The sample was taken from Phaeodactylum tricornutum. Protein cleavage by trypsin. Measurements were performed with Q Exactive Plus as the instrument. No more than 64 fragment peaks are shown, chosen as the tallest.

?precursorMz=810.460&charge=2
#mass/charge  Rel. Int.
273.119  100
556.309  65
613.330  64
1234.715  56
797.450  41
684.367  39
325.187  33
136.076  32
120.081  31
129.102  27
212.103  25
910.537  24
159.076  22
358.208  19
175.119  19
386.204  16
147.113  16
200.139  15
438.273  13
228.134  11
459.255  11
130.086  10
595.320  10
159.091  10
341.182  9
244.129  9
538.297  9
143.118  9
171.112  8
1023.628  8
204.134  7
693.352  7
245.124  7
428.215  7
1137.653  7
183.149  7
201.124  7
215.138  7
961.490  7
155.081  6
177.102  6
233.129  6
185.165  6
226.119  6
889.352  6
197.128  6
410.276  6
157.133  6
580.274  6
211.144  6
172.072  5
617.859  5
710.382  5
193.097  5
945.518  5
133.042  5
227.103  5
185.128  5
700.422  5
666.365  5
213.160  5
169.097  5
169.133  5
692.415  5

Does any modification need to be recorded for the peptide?
No modifications to list.

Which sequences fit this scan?
TGNLPNLILAGPPGTGK
Match probability: 99%
Competing matches: -

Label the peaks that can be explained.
[(147.113, "y(1)"), (204.134, "y(2)"), (459.255, "y(5)"), (556.309, "y(6)"), (613.330, "y(7)"), (684.367, "y(8)"), (797.450, "y(9)"), (910.537, "y(10)"), (1023.628, "y(11)"), (1137.653, "y(12)"), (1234.715, "y(13)"), (617.859, "y(13)++"), (159.076, "b(2)"), (273.119, "b(3)"), (386.204, "b(4)"), (710.382, "b(7)"), (129.102, "y(1)-H2O"), (130.086, "y(1)-NH3"), (538.297, "y(6)-H2O"), (595.320, "y(7)-H2O"), (580.274, "b(6)-NH3"), (693.352, "b(7)-NH3"), (245.124, "a(3)"), (358.208, "a(4)"), (155.081, "internal-GP"), (157.133, "internal-LA-CO"), (172.072, "internal-GN"), (183.149, "internal-LP-CO"), (185.128, "internal-LA"), (200.139, "internal-NL-CO"), (211.144, "internal-LP"), (212.103, "internal-PN"), (226.119, "internal-AGP"), (228.134, "internal-NL"), (325.187, "internal-NLP"), (438.273, "internal-LPNL")]

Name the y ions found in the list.
y1, y2, y5, y6, y7, y8, y9, y10, y11, y12 and y13.